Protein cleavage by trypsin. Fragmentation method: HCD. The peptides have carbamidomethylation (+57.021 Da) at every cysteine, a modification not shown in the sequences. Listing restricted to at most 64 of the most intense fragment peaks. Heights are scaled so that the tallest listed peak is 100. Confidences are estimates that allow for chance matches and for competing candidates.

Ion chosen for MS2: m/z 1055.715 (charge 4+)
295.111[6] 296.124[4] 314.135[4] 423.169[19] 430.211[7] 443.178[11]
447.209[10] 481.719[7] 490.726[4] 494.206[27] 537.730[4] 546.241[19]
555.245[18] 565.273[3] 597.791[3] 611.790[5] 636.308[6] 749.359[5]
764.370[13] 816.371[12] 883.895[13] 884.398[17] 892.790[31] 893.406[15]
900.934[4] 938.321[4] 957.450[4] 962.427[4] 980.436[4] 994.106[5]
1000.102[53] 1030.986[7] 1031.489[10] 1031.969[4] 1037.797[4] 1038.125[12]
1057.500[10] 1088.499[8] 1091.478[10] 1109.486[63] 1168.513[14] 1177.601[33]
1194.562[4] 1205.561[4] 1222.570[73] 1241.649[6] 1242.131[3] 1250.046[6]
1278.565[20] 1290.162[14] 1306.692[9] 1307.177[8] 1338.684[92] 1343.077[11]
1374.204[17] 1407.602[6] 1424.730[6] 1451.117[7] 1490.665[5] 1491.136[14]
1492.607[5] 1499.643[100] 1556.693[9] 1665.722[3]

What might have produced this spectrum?
LHEANAQESEIPSEEGYCDFNSRPNENSYCYQLLR
ID confidence: 0.99
Alternative assignments: none in contention

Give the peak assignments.
y15^2 = 957.45, y16^2 = 1030.99, y17^2 = 1088.50, y18^2 = 1168.51, y19^2 = 1250.05, y20^2 = 1278.57, y21^2 = 1343.08, y22^2 = 1407.60, y23^2 = 1451.12, y24^2 = 1499.64, y24^3 = 1000.10, y25^3 = 1037.80, b5 = 565.27, b6 = 636.31, b7 = 764.37, b8 = 893.41, b8^2 = 447.21, b9 = 980.44, b9^2 = 490.73, b10 = 1109.49, b10^2 = 555.25, b11 = 1222.57, b11^2 = 611.79, y24-NH3^2 = 1491.14, b9-H2O = 962.43, b9-H2O^2 = 481.72, b10-H2O = 1091.48, b10-H2O^2 = 546.24, internal-PSE-H2O = 296.12, internal-PSE = 314.14, internal-PSEE = 443.18, y16^2 isotope = 1031.49, y25^3 isotope = 1038.13